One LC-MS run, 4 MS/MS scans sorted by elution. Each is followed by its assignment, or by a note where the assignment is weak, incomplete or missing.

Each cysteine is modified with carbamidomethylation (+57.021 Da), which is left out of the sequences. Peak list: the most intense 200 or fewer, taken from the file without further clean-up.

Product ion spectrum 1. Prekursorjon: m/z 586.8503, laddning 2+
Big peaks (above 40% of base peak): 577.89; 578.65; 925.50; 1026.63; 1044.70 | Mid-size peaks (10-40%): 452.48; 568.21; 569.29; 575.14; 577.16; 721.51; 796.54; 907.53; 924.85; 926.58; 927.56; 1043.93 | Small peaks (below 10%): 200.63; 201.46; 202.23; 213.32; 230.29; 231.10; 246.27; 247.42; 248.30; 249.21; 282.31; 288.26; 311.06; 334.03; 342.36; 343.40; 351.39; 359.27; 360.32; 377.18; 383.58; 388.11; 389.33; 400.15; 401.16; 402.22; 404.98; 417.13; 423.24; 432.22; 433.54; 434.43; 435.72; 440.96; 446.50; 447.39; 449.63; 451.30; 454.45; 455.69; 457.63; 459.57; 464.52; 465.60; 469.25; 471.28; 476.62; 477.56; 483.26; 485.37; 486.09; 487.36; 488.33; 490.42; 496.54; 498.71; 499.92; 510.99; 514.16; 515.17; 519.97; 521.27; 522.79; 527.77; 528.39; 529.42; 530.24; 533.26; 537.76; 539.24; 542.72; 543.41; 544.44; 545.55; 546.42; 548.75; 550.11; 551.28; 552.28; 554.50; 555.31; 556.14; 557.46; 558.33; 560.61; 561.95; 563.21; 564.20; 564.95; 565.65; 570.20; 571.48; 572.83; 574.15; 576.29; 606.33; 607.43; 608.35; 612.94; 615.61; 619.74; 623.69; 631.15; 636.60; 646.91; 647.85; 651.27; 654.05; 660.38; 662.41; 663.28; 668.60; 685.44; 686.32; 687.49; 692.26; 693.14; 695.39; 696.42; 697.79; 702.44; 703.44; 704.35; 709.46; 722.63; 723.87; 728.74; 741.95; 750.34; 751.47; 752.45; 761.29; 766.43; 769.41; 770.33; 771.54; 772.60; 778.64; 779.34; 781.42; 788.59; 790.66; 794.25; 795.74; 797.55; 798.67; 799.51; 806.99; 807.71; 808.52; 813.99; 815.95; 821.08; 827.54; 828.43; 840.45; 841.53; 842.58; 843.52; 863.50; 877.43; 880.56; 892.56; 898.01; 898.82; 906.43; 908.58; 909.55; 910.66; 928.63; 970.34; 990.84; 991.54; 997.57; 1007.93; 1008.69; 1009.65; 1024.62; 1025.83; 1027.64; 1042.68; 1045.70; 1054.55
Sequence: K[Label:13C(6)]LESQESLVK[Label:13C(6)] - 99%
Labelled peaks:
925.50	y8
577.89	p-H2O++
796.54	y7
452.48	y4
721.51	b6
926.58	y8 isotope
907.53	y8-H2O
359.27	b3-H2O
797.55	y7 isotope
808.52	b7
709.46	y6
248.30	b2
703.44	b6-H2O
230.29	b2-H2O
722.63	b6 isotope

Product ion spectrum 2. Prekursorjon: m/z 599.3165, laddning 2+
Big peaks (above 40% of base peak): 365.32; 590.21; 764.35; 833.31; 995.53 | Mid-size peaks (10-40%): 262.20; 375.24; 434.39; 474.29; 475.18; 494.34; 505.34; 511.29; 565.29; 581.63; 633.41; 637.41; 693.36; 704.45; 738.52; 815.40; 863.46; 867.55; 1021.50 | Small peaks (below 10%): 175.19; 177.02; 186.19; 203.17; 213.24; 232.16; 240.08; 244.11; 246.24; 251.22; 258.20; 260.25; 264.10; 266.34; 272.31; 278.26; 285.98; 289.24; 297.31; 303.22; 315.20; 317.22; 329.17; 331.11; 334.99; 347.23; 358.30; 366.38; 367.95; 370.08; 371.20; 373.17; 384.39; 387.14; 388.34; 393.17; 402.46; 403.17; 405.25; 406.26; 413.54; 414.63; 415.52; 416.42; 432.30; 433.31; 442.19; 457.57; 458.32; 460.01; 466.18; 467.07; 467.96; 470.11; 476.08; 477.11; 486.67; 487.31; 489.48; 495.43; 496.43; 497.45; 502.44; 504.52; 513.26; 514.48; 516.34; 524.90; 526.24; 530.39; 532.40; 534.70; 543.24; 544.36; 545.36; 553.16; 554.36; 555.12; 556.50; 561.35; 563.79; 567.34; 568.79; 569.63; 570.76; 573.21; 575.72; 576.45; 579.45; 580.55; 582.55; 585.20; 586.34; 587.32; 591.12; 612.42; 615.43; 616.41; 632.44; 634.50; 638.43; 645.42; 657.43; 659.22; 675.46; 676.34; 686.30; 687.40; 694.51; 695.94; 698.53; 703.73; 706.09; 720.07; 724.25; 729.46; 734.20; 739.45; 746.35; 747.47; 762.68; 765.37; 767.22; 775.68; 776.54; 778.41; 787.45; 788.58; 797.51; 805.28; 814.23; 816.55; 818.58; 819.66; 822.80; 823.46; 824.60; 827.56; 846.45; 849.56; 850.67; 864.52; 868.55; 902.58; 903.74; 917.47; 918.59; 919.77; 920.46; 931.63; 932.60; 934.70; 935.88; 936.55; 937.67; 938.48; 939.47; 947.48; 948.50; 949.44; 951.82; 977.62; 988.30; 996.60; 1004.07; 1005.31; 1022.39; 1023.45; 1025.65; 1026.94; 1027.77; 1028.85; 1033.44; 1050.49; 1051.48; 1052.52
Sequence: M[Oxidation]NLVSNEQIK[Label:13C(6)] - 80%
Labelled peaks:
590.21	p-H2O++
637.41	y5
505.34	y4-H2O
474.29	b4
375.24	b3
262.20	b2
823.46	y7
936.55	y8
561.35	b5
543.24	b5-H2O
918.59	y8-H2O
824.60	y7 isotope
919.77	y8-H2O isotope
675.46	b6
937.67	y8 isotope
638.43	y5 isotope
544.36	b5-H2O isotope

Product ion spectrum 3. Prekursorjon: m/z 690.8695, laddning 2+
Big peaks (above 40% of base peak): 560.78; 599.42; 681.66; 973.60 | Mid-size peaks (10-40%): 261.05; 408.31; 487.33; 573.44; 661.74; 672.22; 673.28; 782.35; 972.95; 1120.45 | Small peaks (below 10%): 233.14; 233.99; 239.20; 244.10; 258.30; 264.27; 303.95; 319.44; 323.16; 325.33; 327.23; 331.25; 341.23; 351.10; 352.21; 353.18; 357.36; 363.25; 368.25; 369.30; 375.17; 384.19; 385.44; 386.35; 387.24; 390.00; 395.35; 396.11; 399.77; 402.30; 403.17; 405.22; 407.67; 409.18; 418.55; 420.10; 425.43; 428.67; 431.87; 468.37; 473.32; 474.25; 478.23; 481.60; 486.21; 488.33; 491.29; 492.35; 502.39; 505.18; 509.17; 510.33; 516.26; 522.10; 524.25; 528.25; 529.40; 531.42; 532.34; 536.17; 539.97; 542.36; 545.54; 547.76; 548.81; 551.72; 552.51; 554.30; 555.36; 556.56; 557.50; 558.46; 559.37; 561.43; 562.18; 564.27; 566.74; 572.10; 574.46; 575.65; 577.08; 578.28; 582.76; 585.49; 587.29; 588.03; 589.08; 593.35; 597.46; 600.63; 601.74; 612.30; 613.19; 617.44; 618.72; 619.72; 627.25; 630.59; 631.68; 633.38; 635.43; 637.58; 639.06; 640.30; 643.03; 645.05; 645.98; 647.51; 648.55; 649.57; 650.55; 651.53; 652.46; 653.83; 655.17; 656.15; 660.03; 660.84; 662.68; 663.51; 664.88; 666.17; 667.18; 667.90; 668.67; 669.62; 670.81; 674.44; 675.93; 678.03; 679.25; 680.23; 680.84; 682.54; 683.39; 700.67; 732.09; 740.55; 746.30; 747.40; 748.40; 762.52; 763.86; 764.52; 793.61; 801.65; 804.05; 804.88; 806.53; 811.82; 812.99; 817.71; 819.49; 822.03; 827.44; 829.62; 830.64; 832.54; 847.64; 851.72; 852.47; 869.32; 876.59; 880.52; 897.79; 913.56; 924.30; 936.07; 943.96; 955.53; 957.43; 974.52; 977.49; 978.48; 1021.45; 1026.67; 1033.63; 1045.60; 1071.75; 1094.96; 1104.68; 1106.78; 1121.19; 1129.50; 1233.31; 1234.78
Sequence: no peptide assigned

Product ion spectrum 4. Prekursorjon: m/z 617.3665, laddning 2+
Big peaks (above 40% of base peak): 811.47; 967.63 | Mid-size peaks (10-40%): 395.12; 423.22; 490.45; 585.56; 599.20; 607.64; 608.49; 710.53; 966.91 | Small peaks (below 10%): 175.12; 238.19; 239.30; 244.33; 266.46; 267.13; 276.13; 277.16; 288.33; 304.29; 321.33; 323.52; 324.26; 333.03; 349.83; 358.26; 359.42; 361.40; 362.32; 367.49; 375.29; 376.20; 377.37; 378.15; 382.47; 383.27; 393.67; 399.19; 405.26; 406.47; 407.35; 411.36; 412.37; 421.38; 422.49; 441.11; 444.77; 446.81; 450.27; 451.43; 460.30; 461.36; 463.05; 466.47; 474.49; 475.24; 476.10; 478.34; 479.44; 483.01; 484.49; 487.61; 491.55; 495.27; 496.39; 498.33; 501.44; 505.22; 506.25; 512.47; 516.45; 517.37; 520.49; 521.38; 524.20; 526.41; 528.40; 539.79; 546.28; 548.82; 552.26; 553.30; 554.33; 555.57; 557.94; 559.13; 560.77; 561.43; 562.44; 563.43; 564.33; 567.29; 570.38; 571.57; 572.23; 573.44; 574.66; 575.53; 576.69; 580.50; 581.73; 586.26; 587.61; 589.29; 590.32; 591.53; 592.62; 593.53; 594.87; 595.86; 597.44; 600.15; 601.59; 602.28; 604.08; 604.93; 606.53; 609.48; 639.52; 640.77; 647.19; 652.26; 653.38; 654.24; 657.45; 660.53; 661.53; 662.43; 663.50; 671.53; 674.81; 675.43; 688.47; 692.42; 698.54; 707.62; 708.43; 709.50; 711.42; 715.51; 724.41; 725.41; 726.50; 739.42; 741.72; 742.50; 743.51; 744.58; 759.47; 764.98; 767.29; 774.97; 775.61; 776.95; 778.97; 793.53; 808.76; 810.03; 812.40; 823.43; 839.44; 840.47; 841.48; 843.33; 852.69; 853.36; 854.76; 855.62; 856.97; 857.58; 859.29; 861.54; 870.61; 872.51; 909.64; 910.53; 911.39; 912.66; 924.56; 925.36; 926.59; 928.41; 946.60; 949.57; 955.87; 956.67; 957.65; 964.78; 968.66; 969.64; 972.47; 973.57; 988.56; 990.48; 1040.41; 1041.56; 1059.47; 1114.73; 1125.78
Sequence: no confident match

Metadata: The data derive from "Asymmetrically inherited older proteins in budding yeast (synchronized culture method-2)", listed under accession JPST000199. The sample was sourced from Saccharomyces cerevisiae. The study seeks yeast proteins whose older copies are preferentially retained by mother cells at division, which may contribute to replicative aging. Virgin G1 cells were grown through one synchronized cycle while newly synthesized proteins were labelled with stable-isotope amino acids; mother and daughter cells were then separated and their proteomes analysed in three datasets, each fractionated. Conditions of this sample: run type: fraction series; material: daughter cells; time: one synchronized cell cycle from virgin G1 cells; fraction: 11. Digestion of the proteins employed trypsin. What were the spectra measured on? LTQ Orbitrap. MS2 resolution: low (0.5 m/z tolerance).